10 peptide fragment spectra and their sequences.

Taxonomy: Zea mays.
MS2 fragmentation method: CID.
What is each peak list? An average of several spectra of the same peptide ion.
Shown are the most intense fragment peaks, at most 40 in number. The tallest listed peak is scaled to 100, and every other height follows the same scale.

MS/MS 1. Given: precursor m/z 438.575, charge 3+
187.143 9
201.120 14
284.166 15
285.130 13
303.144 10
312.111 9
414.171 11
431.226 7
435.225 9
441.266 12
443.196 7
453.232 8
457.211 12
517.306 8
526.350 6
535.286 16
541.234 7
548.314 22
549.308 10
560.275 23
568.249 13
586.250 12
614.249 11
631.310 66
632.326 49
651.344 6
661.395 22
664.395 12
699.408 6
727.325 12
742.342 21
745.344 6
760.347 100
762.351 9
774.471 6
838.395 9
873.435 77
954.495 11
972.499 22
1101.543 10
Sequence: IVEVIEAEFHK [secure, 99%]
Peaks accounted for: 760.347 y6+, 873.435 y7+, 631.310 y5+, 560.275 y4+, 972.499 y8+, 742.342 y6-H2O+, 284.166 y2+, 285.130 internal-FH, 441.266 b4+, 414.171 internal-EFH, 954.495 y8-H2O+, 1101.543 y9+, 431.226 y3+

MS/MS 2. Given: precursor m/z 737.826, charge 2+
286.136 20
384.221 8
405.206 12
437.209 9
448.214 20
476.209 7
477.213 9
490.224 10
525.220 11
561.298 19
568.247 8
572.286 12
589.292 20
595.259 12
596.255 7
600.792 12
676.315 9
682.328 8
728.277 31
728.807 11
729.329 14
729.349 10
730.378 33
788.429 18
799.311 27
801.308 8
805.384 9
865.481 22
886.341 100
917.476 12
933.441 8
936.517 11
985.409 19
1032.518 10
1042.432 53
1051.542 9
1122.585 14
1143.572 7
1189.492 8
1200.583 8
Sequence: LGDFGVSAC[Carbamidomethyl]MFDR [secure, 99%]
Peaks accounted for: 886.341 y7+, 1042.432 y9+, 728.277 y5+, 799.311 y6+, 286.136 b3+, 589.292 b6+, 985.409 y8+, 561.298 a6+, 728.807 p-H2O++, 490.224 b5+, 729.349 b8-H2O+, 676.315 b7+, 437.209 y3+, 568.247 y4+, 1189.492 y10+

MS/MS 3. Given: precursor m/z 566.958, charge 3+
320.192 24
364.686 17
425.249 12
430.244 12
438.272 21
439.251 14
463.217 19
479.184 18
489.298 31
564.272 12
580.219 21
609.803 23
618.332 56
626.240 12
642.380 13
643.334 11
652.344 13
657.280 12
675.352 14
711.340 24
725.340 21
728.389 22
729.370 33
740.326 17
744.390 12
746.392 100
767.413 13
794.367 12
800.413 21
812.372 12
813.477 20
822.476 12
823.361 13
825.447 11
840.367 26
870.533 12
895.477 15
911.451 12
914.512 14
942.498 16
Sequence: LFDSFETLQEAVTAK [probable, 90%]
Peaks accounted for: 746.392 y7+, 618.332 y6+, 729.370 y7-NH3+, 489.298 y5+, 840.367 b7+, 711.340 y13-NH3++, 609.803 y11-H2O++, 728.389 y7-H2O+, 463.217 b4+, 364.686 y7-H2O++, 942.498 y9-H2O+, 812.372 a7+, 430.244 y8++

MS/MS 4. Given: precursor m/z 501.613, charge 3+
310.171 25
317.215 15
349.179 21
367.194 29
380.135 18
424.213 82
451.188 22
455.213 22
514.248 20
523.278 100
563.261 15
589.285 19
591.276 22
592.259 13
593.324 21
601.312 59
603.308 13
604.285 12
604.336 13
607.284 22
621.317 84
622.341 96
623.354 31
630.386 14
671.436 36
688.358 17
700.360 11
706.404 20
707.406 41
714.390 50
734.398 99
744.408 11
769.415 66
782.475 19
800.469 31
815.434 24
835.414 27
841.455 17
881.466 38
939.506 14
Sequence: KLYSEIFVVGGYK [secure, 99%]
Peaks accounted for: 523.278 y5+, 734.398 b6+, 622.341 y6+, 621.317 b5+, 424.213 y4+, 769.415 y7+, 881.466 b7+, 623.354 y6+ M+1, 367.194 y3+, 310.171 y2+, 349.179 y3-H2O+, 593.324 a5+, 706.404 a6+, 380.135 internal-YSE, 603.308 b5-H2O+, 604.285 b5-NH3+

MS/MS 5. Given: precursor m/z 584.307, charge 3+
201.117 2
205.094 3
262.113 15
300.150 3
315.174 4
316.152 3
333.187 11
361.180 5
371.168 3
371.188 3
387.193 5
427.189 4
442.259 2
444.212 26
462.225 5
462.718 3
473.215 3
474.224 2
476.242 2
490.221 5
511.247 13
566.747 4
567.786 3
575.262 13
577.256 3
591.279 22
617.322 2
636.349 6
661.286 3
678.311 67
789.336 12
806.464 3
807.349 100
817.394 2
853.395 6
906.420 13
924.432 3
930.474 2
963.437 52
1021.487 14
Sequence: LGEAVFIPAGC[Carbamidomethyl]PHQVR [probable, 90%]
Peaks accounted for: 1021.487 y9+, 511.247 y9++, 853.395 y7+, 636.349 y5+, 567.786 y10++, 371.188 b4+, 924.432 y8+, 462.718 y8++, 300.150 b3+, 617.322 b6+

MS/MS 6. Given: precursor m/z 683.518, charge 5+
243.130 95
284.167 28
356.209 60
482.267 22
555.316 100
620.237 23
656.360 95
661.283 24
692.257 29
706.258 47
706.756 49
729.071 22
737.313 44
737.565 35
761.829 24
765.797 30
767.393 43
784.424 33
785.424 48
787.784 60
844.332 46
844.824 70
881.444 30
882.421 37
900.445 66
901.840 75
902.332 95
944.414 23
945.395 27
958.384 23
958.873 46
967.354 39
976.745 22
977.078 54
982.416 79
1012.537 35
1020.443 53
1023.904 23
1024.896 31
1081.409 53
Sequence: LELIN[Deamidated]GGMC[Carbamidomethyl]MHDEAAVHYIDMIDQTTLGHK [probable, 85%]
Peaks accounted for: 555.316 y5+, 656.360 y6+, 243.130 b2+, 982.416 y26+++, 356.209 b3+, 767.393 y7-NH3+, 882.421 y8-NH3+, 1012.537 y9+, 784.424 y7+, 881.444 y8-H2O+, 284.167 y2+

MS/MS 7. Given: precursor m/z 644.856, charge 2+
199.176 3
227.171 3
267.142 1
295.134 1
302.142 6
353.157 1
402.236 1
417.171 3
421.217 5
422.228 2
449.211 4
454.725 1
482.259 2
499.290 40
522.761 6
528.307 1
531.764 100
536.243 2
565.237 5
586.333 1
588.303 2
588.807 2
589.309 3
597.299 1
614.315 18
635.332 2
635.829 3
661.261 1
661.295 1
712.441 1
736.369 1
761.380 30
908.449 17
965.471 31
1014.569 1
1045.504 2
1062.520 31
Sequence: IIPGFFDPNLR [secure, 99%]
Peaks accounted for: 531.764 y9++, 499.290 y4+, 965.471 y8+, 1062.520 y9+, 761.380 y6+, 614.315 y5+, 908.449 y7+, 522.761 y9-H2O++, 302.142 internal-PGF, 449.211 internal-PGFF, 635.829 p-H2O++, 199.176 a2+, 227.171 b2+, 589.309 y10++ M+2, 588.807 y10++ M+1, 1045.504 y9-NH3+, 482.259 y4-NH3+, 588.303 y10++, 267.142 internal-FF-CO, 661.295 internal-PGFFDP, 454.725 y7++, 295.134 internal-FF, 597.299 y5-NH3+, 402.236 y3+, 528.307 b5+

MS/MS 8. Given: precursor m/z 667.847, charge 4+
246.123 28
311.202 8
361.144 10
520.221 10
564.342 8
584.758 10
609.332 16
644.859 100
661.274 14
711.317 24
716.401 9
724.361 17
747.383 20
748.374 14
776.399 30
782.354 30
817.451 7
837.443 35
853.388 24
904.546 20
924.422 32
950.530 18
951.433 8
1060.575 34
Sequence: KFFC[Carbamidomethyl]GAAAADQAAAPGALLLDHLSPR [probable, 90%]
Peaks accounted for: 644.859 y12++, 837.443 y7+, 924.422 b9+, 782.354 b7+, 853.388 b8+, 711.317 b6+, 950.530 y8+, 724.361 y6+, 609.332 y5+, 520.221 b10++

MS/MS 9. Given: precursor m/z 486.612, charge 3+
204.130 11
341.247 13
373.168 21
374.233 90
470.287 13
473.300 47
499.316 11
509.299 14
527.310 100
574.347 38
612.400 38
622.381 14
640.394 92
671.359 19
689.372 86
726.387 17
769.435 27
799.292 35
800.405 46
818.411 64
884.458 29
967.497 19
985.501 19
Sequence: KLVEGIEDTVGIGK [secure, 99%]
Peaks accounted for: 527.310 b5+, 640.394 b6+, 374.233 y4+, 689.372 y7+, 818.411 y8+, 473.300 y5+, 800.405 y8-H2O+, 574.347 y6+, 612.400 a6+, 884.458 b8+, 769.435 b7+, 373.168 internal-DTVG, 967.497 b9-H2O+, 985.501 b9+, 671.359 y7-H2O+, 509.299 b5-H2O+, 622.381 b6-H2O+, 341.247 b3+, 470.287 b4+, 499.316 a5+, 204.130 y2+

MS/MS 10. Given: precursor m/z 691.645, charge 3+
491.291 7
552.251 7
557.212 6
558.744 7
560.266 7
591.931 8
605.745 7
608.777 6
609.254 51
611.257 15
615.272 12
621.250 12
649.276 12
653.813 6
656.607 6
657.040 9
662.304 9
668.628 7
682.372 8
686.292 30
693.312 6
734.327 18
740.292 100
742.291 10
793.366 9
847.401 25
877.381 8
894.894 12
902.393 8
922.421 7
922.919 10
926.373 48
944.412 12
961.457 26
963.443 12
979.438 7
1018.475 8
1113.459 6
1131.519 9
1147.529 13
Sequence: KDDFDILNWWMSNC[Carbamidomethyl]TK [probable, 90%]
Peaks accounted for: 740.292 y6+, 609.254 y5+, 926.373 y7+, 961.457 b8+, 847.401 b7+, 734.327 b6+, 1147.529 b9+, 944.412 b8-NH3+, 621.250 b5+